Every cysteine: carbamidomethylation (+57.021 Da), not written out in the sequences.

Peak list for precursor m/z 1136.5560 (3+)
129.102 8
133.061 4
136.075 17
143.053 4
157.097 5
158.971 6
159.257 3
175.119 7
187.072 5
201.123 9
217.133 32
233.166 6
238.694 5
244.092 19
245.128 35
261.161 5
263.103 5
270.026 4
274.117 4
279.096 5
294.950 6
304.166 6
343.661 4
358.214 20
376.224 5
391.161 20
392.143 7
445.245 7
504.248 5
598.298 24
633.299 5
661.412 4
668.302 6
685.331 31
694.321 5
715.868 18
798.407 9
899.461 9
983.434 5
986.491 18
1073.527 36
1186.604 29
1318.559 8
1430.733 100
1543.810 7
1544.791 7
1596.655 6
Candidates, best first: no reliable match
Observed mass: 3406.646 Da

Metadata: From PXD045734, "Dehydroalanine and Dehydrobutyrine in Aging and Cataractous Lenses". Species of origin: Homo sapiens. Digest: trypsin. Tandem mass spectra were obtained on Q Exactive by means of HCD fragmentation.